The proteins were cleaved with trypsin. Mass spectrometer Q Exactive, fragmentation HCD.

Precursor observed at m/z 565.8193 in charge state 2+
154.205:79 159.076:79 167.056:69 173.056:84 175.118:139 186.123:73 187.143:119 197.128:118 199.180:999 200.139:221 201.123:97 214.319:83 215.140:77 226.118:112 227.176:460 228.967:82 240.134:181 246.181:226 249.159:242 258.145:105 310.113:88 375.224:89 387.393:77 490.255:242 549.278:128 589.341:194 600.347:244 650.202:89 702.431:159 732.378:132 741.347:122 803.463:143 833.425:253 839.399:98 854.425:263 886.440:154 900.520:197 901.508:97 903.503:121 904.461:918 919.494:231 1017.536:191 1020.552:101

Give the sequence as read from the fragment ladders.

A neutral mass of 1129.624 Da follows from the precursor at m/z 565.8193 with charge 2+.

We read the y series from the C-terminus, starting from water plus a proton (19.018):
y2 246.181: +227.163 = tentatively K + V, order unknown
y3 375.224: +129.043 = E
y4 490.255: +115.031 = D
y6 732.378: +242.123 = tentatively E + L/I, or K + N, order unknown
y7 833.425: +101.047 = T
y8 904.461: +71.036 = A
y9 1017.536: +113.075 = L/I
Beyond the last y ion, up to the whole peptide (MH+): 113.10 = L/I

Combined: LLAT<gap 242.123>DE<gap 227.163>. These steps give only the mass of each gap. Mass does not tell L from I, so L stands for either.

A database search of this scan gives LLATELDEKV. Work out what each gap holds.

EL weighs 242.127, for the gap of 242.123.
KV weighs 227.163, for the gap of 227.163.
Calculated mass 1129.623 Da; observed 1129.624 Da.

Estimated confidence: secure, 99%
Fragment assignments: 199.18 a2, 227.18 b2, 240.13 int. EK-H2O, 246.18 y2, 258.15 int. EK, 375.22 y3, 490.26 y4, 732.38 y6, 833.43 y7, 904.46 y8, 1017.54 y9